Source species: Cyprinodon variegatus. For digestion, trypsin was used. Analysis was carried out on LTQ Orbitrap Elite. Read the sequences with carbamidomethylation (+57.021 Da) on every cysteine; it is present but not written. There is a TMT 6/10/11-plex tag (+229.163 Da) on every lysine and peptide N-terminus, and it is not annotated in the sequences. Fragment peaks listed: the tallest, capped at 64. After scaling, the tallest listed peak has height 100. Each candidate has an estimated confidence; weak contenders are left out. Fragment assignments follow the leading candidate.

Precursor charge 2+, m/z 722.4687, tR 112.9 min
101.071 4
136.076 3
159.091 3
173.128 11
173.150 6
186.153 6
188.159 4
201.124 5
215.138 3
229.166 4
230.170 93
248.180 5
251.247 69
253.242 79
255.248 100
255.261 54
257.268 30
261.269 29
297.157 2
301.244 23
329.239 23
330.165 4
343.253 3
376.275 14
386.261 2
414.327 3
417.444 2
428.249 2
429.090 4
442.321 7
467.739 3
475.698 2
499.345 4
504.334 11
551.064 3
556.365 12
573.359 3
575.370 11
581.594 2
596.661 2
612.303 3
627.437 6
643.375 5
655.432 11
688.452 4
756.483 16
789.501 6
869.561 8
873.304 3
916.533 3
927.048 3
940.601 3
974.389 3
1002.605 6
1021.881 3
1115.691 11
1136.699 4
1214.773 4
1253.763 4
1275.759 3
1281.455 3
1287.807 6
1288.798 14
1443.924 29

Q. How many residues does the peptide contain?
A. 10 residues.

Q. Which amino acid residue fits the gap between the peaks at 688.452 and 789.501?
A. Taking the difference yields 101.049, in agreement with threonine (T), residue mass 101.048.

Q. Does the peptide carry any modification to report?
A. No.

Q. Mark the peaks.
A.
mz,ion
376.275,y(1) +K
504.334,y(2) +Q
575.370,y(3) +A
688.452,y(4) +L
789.501,y(5) +T
1002.605,y(8) +GGV
1115.691,y(9) +L
329.239,b(1) +V
442.321,b(2) +L
499.345,b(3) +G
556.365,b(4) +G
655.432,b(5) +V
756.483,b(6) +T
869.561,b(7) +L
940.601,b(8) +A
301.244,a(1)
414.327,a(2)
627.437,a(5)
1443.924,p
101.071,imm. Q
230.170,intact tag

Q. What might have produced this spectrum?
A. VLGGVTLAQK, probability 0.99

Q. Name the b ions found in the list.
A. b1, b2, b3, b4, b5, b6, b7 and b8.